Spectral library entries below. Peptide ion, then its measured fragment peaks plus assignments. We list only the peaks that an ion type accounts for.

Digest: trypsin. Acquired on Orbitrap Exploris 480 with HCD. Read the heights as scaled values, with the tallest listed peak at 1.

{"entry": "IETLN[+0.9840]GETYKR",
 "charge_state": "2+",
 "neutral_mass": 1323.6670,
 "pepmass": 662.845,
 "peak_list": [[175.120, 0.10, "y1"], [213.089, 0.05, "internal ET-H2O"], [215.140, 0.40, "a2"], [231.098, 0.05, "internal ET"], [243.136, 0.42, "b2"], [326.173, 0.15, "b3-H2O"], [344.184, 0.21, "b3"], [377.200, 0.06, "y6 2+"], [434.714, 0.17, "y7 2+"], [532.778, 0.08, "y9-H2O 2+"], [541.779, 0.15, "y9 2+"], [567.328, 0.06, "y4"], [597.301, 0.08, "y10-H2O 2+"], [606.299, 0.10, "y10 2+"], [653.840, 0.08, "precursor-H2O 2+"], [696.377, 0.07, "y5"], [753.396, 0.24, "y6"], [851.398, 0.08, "y7-NH3"], [868.422, 1.00, "y7"], [981.511, 0.25, "y8"], [1082.555, 0.49, "y9"], [1211.603, 0.11, "y10"]]}
Confidence: 0.99

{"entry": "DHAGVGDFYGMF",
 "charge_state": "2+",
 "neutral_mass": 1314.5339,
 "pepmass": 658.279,
 "peak_list": [[104.053, 0.87, "M immonium"], [110.072, 0.09, "H immonium"], [120.081, 0.63, "F immonium"], [136.077, 0.68, "Y immonium"], [161.075, 0.17, "internal GM-CO"], [166.087, 0.68, "y1"], [189.070, 0.14, "internal GM"], [253.096, 0.15, "b2"], [297.129, 0.15, "y2"], [324.134, 0.14, "b3"], [452.231, 0.08, "a5"], [480.220, 0.18, "b5"], [652.272, 0.27, "b7"], [771.344, 0.09, "a8"], [799.345, 0.67, "b8"], [962.408, 0.19, "b9"], [992.438, 0.10, "y9"], [1019.430, 1.00, "b10"]]}
Confidence: 0.99